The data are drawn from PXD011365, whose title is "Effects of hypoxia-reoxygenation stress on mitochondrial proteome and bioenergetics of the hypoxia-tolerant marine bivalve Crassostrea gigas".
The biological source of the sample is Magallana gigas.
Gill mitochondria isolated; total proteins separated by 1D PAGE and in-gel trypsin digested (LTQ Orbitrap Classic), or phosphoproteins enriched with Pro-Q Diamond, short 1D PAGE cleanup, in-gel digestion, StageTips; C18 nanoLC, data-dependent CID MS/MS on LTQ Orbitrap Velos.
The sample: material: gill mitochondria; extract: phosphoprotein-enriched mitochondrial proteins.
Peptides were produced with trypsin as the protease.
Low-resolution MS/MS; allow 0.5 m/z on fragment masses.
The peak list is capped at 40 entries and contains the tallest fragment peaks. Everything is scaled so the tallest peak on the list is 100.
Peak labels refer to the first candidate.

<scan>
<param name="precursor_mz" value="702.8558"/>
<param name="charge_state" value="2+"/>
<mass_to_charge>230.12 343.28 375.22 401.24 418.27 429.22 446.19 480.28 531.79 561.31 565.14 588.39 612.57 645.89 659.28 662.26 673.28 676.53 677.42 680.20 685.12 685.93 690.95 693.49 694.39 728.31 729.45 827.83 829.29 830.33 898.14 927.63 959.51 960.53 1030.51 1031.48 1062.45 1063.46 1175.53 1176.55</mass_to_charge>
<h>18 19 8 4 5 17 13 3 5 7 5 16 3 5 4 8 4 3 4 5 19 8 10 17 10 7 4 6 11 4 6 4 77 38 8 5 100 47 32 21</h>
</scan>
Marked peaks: 230.12 b2, 343.28 b3, 531.79 y8++, 588.39 y9++, 673.28 y5, 693.49 prec-H2O++, 1030.51 a8, 1062.45 y8, 1063.46 y8 13C, 1175.53 y9, 1176.55 y9 13C
Likeliest peptide: TQLPYEYYSLK
Confidence: strong
Modifications: none
Formula: C67H97N13O20
Calculated monoisotopic mass: 1403.6973 Da
Matched intensity: 49%
Cleavages seen: 3 of 10
Protein's organism: Magallana gigas